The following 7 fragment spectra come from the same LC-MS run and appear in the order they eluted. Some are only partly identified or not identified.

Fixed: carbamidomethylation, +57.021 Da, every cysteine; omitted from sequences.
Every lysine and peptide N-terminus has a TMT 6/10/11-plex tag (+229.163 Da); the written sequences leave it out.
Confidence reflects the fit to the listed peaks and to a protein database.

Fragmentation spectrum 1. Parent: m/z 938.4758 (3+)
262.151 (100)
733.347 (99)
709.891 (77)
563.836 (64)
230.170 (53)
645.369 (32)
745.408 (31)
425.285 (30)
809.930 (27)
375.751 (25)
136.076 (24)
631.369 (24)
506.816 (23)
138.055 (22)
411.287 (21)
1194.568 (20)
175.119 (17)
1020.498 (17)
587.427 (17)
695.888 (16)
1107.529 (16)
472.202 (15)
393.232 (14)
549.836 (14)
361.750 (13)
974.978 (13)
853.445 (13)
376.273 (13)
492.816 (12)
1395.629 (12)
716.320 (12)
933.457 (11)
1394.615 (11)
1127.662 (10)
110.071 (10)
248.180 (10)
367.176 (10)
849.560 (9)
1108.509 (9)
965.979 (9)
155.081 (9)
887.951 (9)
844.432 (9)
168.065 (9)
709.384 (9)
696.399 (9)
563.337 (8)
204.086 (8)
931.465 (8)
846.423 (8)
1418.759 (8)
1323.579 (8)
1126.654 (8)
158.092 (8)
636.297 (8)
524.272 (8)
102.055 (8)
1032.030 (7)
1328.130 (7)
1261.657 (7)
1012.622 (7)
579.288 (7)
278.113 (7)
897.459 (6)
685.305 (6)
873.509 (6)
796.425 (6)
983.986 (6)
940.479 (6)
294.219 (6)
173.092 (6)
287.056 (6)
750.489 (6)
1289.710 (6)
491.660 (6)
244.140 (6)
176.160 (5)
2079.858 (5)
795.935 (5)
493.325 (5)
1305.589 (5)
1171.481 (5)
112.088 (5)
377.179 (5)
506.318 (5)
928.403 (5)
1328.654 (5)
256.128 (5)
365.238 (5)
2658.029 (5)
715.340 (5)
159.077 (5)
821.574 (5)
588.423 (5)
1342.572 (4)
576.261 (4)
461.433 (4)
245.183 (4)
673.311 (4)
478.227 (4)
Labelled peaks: 175.119 (y1 +R); 262.151 (y2 +S); 377.179 (y3 +D); 478.227 (y4 +T); 636.297 (y6 +GT); 733.347 (y7 +P); 367.176 (y7^2); 846.423 (y8 +I); 933.457 (y9 +S); 1020.498 (y10 +S); 1107.529 (y11 +S); 1194.568 (y12 +S); 587.427 (b1 +K); 294.219 (b1^2); 750.489 (b2 +Y); 375.751 (b2^2); 849.560 (b3 +V); 425.285 (b3^2); 1012.622 (b4 +Y); 506.816 (b4^2); 1126.654 (b5 +N); 563.836 (b5^2); 1289.710 (b6 +Y); 645.369 (b6^2); 1418.759 (b7 +E); 709.891 (b7^2); 745.408 (b8^2 +A); 809.930 (b9^2 +E); 853.445 (b10^2 +S); 940.479 (b12^2 +SS); 983.986 (b13^2 +S); 158.092 (y1-17); 244.140 (y2-18); 715.340 (y7-18); 716.320 (y7-17); 1305.589 (y13-18); 844.432 (b10-18^2); 887.951 (b11-18^2); 931.465 (b12-18^2); 974.978 (b13-18^2); 1032.030 (b14-17^2); 821.574 (a3); 155.081 (internal-PG); 159.077 (internal-GT); 256.128 (internal-PGT); 278.113 (internal-YN); 472.202 (internal-PGTTD); 102.055 (Imm-E); 112.088 (Imm-R-17); 136.076 (Imm-Y); 230.170 (whole tag); 1127.662 (b5 isotope)
Assignment: KYVYNYEAESSSSIPGTTDSR picked at isotope +1 (secure, 99%)
Modified residues: only the fixed ones | Elemental formula: C117[13C]8H192N28[15N]2O43 | Share of listed intensity explained: 70% | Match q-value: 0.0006

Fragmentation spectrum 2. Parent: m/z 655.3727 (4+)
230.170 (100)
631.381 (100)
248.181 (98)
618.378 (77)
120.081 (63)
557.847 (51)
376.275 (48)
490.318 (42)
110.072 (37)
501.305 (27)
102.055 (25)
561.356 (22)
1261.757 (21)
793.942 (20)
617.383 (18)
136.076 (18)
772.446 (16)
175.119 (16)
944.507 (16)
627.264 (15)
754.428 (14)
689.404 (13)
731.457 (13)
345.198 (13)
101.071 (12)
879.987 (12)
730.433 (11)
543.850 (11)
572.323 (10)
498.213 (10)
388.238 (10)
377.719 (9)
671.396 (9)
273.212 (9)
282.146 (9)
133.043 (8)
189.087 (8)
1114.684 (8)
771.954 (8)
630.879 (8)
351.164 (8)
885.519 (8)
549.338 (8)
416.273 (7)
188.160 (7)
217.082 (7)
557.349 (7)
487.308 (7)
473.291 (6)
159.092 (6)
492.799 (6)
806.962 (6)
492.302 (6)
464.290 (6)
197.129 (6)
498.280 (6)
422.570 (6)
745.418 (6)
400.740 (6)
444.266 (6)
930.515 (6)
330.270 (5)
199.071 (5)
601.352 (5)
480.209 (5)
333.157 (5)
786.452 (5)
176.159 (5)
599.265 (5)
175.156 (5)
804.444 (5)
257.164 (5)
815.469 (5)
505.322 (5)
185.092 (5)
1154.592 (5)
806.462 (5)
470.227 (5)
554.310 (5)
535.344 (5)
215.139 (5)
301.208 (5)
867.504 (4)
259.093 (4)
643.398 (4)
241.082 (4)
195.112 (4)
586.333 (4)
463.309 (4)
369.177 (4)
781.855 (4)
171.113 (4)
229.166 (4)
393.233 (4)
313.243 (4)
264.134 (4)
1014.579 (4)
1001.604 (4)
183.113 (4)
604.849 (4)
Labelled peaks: 175.119 (y1 +R); 586.333 (y5); 786.452 (y7 +SI); 885.519 (y8 +V); 345.198 (b1 +D); 444.266 (b2 +V); 689.404 (b8^2); 498.280 (b9^3 +N[Deamidated]); 815.469 (b18^3); 867.504 (y8-18); 416.273 (a2); 101.071 (Imm-Q); 110.072 (Imm-H); 230.170 (whole tag)
Assignment: DVPNHKDLN[Deamidated]LQVSINLPSR (outside chance, 35%); or DVPNHKDLNLQ[Deamidated]VSINLPSR (outside chance, 5%)

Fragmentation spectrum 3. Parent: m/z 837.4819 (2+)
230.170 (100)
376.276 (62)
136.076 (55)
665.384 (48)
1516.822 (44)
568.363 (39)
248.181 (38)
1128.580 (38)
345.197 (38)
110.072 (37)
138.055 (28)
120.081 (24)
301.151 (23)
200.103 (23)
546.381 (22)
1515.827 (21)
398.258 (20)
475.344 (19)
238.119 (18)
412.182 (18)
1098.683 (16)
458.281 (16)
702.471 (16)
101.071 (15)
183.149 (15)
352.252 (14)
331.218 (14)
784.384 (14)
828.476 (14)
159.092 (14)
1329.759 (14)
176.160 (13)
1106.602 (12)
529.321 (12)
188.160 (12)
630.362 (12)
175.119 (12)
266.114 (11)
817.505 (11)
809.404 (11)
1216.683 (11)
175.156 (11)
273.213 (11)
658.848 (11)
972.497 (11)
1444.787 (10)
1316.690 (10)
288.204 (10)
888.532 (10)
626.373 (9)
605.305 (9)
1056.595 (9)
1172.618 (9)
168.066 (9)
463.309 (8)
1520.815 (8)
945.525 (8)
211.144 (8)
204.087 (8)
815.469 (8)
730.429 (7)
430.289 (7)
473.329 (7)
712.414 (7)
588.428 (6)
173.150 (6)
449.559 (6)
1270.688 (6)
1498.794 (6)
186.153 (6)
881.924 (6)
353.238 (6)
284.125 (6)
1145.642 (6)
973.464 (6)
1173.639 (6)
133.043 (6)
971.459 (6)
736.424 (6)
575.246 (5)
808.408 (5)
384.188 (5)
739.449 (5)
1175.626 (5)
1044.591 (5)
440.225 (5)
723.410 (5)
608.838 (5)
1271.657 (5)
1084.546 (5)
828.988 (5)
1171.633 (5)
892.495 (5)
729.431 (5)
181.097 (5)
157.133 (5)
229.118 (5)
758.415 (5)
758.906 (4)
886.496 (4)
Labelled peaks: 376.276 (y1 +K); 475.344 (y2 +V); 546.381 (y3 +A); 945.525 (y6 +YVD[Cation:Na]); 1044.591 (y7 +V); 1145.642 (y8 +T); 1216.683 (y9 +A); 608.838 (y9^2); 1329.759 (y10 +L); 665.384 (y10^2); 345.197 (b1 +D); 458.281 (b2 +L); 529.321 (b3 +A); 630.362 (b4 +T); 729.431 (b5 +V); 892.495 (b6 +Y); 1128.580 (b8 +VD[Cation:Na]); 430.289 (a2); 828.476 (precursor-18^2); 136.076 (Imm-Y); 230.170 (whole tag)
Assignment: DLATVYVDAVK plus a sodium ion in place of a proton (+21.982 Da), site not determined (probable, 90%)
From protein: Apolipoprotein A-I (APOA1, P02648)

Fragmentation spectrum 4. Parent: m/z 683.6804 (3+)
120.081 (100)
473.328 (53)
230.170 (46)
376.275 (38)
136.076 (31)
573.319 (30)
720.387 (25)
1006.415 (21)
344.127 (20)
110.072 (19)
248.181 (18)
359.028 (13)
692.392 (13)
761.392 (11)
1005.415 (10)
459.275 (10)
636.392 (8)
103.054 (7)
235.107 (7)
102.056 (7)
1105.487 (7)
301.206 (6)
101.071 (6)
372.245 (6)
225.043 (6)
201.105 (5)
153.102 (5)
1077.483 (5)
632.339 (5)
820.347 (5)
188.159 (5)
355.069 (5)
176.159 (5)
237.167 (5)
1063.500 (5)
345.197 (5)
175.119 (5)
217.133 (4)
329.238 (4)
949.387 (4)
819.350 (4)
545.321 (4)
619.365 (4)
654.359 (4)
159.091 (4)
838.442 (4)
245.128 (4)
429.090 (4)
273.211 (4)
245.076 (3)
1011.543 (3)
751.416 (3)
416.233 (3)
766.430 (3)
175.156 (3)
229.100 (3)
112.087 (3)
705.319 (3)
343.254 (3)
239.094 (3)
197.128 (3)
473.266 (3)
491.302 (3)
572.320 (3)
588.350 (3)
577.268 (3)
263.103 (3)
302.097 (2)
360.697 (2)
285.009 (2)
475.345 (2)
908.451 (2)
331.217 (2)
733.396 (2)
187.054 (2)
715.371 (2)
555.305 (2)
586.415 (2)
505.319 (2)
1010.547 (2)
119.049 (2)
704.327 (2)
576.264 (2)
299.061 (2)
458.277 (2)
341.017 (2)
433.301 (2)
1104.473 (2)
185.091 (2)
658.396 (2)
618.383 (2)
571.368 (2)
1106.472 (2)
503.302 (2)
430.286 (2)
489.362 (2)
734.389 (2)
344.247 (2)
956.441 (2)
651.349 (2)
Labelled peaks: 376.275 (y1 +K); 473.328 (y2 +P); 237.167 (y2^2); 636.392 (y3 +Y); 751.416 (y4 +D); 838.442 (y5 +S); 301.206 (b1 +A); 372.245 (b2 +A); 459.275 (b3 +S); 573.319 (b4 +N); 720.387 (b5 +F); 1063.500 (b8 +PMD); 618.383 (y3-18); 619.365 (y3-17); 734.389 (y4-17); 555.305 (b4-18); 273.211 (a1); 344.247 (a2); 545.321 (a4); 692.392 (a5); 201.105 (internal-PM-28); 217.133 (internal-FP-28); 229.100 (internal-PM); 235.107 (internal-FS); 245.128 (internal-FP); 263.103 (internal-DF); 344.127 (internal-PMD); 120.081 (Imm-F); 136.076 (Imm-Y); 230.170 (whole tag)
Assignment: AASNFPMDFSDYPK picked at isotope +1 (secure, 99%)
Modified residues: only the fixed ones | Elemental formula: C88[13C]8H140N18[15N]2O27S | Share of listed intensity explained: 60% | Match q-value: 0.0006 | From protein: Apolipoprotein B (APOB, A0A8I3S4D1)

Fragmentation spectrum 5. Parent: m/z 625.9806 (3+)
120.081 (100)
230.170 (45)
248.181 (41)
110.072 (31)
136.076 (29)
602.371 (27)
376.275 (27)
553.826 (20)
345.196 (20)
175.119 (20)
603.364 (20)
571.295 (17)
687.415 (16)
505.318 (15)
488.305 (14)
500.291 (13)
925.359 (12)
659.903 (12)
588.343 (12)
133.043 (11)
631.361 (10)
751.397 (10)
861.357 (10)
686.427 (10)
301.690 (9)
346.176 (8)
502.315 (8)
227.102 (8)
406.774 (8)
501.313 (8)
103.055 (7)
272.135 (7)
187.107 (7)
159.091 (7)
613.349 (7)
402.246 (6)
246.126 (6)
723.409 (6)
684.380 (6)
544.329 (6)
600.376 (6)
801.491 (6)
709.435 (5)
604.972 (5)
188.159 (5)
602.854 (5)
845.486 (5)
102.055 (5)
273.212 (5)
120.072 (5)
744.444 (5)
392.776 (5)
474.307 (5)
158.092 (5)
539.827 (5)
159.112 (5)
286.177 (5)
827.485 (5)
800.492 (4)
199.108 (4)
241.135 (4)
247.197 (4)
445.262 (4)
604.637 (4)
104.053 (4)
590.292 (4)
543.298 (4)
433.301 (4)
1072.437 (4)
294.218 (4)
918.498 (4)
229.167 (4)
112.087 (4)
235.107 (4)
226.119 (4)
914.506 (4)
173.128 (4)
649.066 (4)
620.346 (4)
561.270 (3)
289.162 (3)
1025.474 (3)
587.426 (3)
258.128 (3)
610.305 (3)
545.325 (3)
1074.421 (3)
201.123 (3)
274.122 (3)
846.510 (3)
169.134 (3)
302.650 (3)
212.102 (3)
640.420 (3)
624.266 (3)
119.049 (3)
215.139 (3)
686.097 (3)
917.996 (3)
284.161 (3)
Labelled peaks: none made
Assignment: no confident match

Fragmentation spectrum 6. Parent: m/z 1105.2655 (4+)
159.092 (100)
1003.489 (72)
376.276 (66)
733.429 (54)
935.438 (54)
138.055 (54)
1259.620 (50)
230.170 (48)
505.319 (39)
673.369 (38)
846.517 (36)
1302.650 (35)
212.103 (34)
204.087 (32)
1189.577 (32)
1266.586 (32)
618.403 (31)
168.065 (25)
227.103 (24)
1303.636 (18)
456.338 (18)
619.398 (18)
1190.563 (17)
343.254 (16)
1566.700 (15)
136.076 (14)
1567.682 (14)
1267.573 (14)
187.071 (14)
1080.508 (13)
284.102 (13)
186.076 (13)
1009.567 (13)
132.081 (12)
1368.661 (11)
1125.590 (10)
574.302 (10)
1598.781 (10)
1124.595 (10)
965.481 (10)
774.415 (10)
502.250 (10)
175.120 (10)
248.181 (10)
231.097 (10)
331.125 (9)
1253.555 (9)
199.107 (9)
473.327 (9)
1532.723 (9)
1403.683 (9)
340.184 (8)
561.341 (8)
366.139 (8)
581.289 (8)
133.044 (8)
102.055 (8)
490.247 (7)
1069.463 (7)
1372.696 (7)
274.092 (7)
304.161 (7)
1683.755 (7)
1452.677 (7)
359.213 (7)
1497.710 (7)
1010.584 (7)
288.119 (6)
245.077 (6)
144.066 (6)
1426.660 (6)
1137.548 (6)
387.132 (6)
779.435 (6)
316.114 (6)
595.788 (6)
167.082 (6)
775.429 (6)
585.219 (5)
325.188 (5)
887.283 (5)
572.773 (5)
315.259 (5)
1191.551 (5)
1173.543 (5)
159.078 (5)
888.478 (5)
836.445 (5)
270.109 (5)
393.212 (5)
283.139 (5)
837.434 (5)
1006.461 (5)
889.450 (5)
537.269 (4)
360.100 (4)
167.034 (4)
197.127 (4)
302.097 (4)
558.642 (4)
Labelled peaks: 175.120 (y1 +R); 304.161 (y2 +E); 490.247 (y3 +W); 935.438 (y7); 1259.620 (y10 +PNI); 1372.696 (y11 +L); 1598.781 (y13 +PE); 343.254 (b1 +L); 456.338 (b2 +I); 619.398 (b3 +Y); 779.435 (b4 +C); 836.445 (b5 +G); 965.481 (b6 +E); 1080.508 (b7 +D); 1137.548 (b8 +G); 1266.586 (b9 +E); 1452.677 (b10 +W); 1566.700 (b11 +N); 572.773 (y9-18^2); 1567.682 (y26-17^2); 315.259 (a1); 283.139 (internal-PNA); 302.097 (internal-GED); 325.188 (internal-LPN); 340.184 (internal-PEL); 387.132 (internal-CPE); 393.212 (internal-PPPT); 102.055 (Imm-E); 133.044 (Imm-C(cam)); 136.076 (Imm-Y); 159.092 (Imm-W); 230.170 (whole tag)
Assignment: LIYCGEDGEWNPPPPTCELNSCPELPNIPNAYWER picked at isotope +1 (probable, 90%)
Modified residues: only the fixed ones | Elemental formula: C193[13C]4H287N48[15N]O61S3 | Share of listed intensity explained: 34% | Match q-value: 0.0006

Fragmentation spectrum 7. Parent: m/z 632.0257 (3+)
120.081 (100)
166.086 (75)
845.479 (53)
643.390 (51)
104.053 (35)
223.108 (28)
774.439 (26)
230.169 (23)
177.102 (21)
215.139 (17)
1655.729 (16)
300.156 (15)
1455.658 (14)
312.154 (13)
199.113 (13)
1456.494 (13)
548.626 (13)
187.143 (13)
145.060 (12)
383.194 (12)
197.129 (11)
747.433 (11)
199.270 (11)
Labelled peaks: 166.086 (y1 +F); 223.108 (y2 +G); 774.439 (b6); 845.479 (b7 +A); 145.060 (internal-SG); 187.143 (internal-IT-28); 197.129 (internal-IT-18); 215.139 (internal-IT); 300.156 (internal-IAD); 104.053 (Imm-M); 120.081 (Imm-F); 230.169 (whole tag)
Assignment: VGLSGMAIADITLLSGF (probable, 90%)
Modified residues: only the fixed ones | Elemental formula: C83[13C]4H145N18[15N]O25S | Mass error: +3.6 ppm | Share of listed intensity explained: 68% | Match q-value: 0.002 | Peptide ends: one end was not made by the enzyme

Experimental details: This one is from Canis lupus familiaris. Sample details: material: blood plasma. Protease: trypsin. The experiment used Q Exactive Plus as its mass spectrometer.